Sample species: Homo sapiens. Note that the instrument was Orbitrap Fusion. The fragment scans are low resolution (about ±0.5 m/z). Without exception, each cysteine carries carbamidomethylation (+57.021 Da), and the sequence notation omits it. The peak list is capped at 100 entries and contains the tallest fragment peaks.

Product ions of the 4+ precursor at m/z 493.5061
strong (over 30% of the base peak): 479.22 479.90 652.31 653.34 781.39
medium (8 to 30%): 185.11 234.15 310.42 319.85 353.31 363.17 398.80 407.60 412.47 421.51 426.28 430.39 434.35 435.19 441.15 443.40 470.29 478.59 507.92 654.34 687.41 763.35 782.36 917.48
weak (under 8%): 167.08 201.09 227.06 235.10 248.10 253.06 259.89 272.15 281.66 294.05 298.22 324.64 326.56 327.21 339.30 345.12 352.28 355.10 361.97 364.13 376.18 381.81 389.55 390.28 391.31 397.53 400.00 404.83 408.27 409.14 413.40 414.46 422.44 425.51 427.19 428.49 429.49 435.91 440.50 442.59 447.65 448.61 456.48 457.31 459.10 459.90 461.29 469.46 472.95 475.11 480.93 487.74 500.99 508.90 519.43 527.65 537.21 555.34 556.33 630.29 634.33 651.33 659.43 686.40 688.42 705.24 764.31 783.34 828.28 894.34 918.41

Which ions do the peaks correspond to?
y1 185.11, y2 298.22, b8+++ 319.85, b6++ 353.31, b3 390.28, y3 426.28, y3 iso1 427.19, b8-H2O++ 470.29, b8++ 479.22, y8++ 507.92, y4 555.34, y4 iso1 556.33, b5-H2O 630.29, y5 652.31, y5 iso1 653.34, b6-H2O 687.41, b6-H2O iso1 688.42, b6 705.24, y6-H2O 763.35, y6-H2O iso1 764.31, y6 781.39, y6 iso1 782.36, y7 917.48, y7 iso1 918.41

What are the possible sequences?
R[Label:13C(6)15N(4)]R[Label:13C(6)15N(4)]GEEGHDPK[Label:13C(6)15N(2)]EPEQLR[Label:13C(6)15N(4)] (confident)

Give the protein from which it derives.
Heterogeneous nuclear ribonucleoprotein A3 (HNRNPA3, P51991), residues 20 to 35.

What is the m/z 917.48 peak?
m/z 917.48 is assigned as y7, that is, the last 7 residues (KEPEQLR), charge 1+.